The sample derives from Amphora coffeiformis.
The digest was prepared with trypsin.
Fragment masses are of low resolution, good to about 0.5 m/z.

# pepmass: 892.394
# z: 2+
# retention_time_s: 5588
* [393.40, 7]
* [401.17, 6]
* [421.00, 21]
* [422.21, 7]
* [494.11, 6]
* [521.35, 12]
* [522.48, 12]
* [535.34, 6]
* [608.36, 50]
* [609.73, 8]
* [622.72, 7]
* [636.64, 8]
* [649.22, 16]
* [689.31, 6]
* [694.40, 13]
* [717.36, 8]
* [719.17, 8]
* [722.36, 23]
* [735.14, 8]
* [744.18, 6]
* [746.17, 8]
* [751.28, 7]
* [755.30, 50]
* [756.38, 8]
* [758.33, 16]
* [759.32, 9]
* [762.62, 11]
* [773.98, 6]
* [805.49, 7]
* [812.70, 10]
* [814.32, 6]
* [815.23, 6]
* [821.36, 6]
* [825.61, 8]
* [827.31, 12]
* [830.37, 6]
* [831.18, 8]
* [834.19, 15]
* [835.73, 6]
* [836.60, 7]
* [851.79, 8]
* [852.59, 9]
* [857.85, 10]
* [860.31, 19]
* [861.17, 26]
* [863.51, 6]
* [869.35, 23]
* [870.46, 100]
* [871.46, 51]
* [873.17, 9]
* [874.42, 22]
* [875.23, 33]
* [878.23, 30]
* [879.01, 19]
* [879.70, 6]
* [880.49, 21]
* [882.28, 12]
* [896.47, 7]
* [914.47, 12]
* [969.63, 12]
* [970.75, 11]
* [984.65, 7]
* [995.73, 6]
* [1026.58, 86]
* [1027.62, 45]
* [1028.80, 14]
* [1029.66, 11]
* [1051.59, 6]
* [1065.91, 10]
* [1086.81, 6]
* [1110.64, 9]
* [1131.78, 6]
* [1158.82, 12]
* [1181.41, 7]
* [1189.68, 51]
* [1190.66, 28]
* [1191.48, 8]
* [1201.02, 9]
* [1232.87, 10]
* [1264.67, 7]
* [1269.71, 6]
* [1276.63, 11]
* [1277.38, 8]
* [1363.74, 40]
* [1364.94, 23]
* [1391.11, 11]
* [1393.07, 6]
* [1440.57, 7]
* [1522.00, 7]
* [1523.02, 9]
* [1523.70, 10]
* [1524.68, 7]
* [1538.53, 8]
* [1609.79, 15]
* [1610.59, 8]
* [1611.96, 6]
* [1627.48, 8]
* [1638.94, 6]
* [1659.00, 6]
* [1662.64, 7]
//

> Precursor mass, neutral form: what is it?
M = (m/z − 1.00728) × 2 = 1782.773 Da.

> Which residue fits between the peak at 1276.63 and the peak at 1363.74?
Subtraction gives 87.11, which matches the residue mass of serine (S) (87.03).

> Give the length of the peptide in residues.
Length: 15 residues.

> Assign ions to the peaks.
- y4, 521.35
- y5 +S, 608.36
- y6 +F, 755.30
- y7 +D, 870.46
- y8 +V, 969.63
- y9 +G, 1026.58
- y10 +Y, 1189.68
- y11 +S, 1276.63
- y12 +S, 1363.74
- y13 +C[+57.0215], 1523.70
- y13^2, 762.62
- b3 +M[+15.9949]LC[+57.0215], 421.00
- b6 +SSY, 758.33
- b8 +GV, 914.47
- b13, 1538.53
- b14 +A, 1609.79
- b8-H2O, 896.47
- y6+i, 756.38
- b6+i, 759.32
- y7+i, 871.46
- y9+i, 1027.62
- y10+i, 1190.66
- y12+i, 1364.94
- y13+i, 1524.68
- b14+i, 1610.59

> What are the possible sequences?
- M[+15.9949]LC[+57.0215]SSYGVDFSQFAR 0.99